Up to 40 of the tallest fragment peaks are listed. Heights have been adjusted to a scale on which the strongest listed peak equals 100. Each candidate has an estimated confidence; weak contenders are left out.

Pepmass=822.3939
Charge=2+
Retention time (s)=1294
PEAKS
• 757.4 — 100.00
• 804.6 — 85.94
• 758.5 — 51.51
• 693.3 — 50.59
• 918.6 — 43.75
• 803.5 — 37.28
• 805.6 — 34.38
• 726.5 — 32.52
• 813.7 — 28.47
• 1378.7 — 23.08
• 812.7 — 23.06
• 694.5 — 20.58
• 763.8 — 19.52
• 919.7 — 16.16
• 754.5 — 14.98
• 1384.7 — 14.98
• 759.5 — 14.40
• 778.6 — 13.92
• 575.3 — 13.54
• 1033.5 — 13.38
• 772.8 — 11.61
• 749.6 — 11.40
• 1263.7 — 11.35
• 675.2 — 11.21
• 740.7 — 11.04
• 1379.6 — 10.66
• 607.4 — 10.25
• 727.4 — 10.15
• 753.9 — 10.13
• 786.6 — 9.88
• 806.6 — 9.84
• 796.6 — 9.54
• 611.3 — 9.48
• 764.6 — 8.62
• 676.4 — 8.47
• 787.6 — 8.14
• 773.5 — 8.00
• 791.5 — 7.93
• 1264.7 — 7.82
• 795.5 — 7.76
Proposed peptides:
1) HKDTEN[+0.9840]SPTTSANLK - probable
2) HKDTENSPTTSAN[+0.9840]LK - unlikely
Modified residues: deamidation on N6
Error: -4.0 ppm
Intensity explained: 30%
Cleavages seen: 7 of 14
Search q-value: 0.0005
Source protein: Breast carcinoma-amplified sequence 1 homolog (Bcas1, Q80YN3)
Residues: 354-368
Peak assignments for the first candidate: 918.6 y9; 726.5 b6; 813.7 precursor-H2O²⁺; 1378.7 y13; 919.7 y9+i; 1384.7 b13; 1033.5 y10; 749.6 b14²⁺; 1263.7 y12; 1379.6 y13+i; 727.4 b6+i; 753.9 y14²⁺; 611.3 b5; 1264.7 y12+i; 795.5 b7-H2O

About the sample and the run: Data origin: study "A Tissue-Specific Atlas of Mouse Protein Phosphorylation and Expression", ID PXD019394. The sample analysed here came from Mus musculus. Recorded for this sample: run type: fraction series; material: brain; extract: whole proteome, in-gel tryptic digest; fraction: 7. Proteins were digested with trypsin. Mass spectrometer: LTQ Orbitrap. Fragmentation method: CID. Low-resolution MS/MS; allow 0.5 m/z on fragment masses.